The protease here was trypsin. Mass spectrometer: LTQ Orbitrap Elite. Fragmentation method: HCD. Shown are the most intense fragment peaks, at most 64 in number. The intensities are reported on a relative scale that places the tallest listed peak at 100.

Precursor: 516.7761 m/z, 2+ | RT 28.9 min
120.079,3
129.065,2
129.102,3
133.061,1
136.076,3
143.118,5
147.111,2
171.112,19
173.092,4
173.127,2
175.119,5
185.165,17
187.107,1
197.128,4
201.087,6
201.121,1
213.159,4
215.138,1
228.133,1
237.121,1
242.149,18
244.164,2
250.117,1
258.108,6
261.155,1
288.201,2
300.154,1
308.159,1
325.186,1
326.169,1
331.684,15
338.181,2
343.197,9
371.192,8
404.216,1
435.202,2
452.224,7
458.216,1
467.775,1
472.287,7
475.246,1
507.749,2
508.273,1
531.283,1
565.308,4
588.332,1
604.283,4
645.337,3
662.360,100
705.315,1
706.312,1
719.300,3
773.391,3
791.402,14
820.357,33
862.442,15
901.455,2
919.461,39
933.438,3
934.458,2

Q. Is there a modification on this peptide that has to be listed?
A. Modifications to report: none.

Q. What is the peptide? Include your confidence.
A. LGAEPINYR (prob. 99%)

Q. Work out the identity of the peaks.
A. 662.360 [y5], 919.461 [y8], 171.112 [b2], 242.149 [b3], 331.684 [y5²⁺], 862.442 [y7], 791.402 [y6], 343.197 [a4], 371.192 [b4], 452.224 [y3], 258.108 [internal GAE], 201.087 [internal AE], 175.119 [y1], 143.118 [a2], 565.308 [y4], 173.092 [internal AE-CO], 773.391 [y6-H2O], 136.076 [imm(Y)], 645.337 [y5-NH3], 129.065 [internal GA], 901.455 [y8-H2O], 338.181 [y2], 435.202 [y3-NH3], 325.186 [internal PIN], 228.133 [internal IN]

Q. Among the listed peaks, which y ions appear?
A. y1, y2, y3, y4, y5, y6, y7 and y8.